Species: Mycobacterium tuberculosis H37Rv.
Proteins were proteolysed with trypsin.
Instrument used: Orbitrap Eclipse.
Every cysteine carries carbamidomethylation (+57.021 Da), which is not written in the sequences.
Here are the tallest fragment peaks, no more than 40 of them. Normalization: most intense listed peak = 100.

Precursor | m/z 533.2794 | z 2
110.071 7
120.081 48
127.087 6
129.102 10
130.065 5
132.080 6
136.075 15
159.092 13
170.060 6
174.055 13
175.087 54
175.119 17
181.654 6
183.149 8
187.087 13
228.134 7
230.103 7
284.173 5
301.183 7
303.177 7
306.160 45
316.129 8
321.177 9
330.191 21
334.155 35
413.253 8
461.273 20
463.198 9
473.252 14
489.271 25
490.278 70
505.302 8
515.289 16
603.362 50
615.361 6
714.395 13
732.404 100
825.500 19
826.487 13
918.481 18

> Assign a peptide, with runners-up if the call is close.
FWELPFAR 0.99

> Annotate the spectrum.
120.081 imm. F, 159.092 imm. W, 175.119 y1, 306.160 a2, 316.129 internal WE, 334.155 b2, 463.198 b3, 473.252 y4-NH3, 490.278 y4, 603.362 y5, 714.395 y6-H2O, 732.404 y6, 918.481 y7

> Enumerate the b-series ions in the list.
b2 and b3.

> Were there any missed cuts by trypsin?
Zero.

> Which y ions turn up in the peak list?
y1, y4, y5, y6 and y7.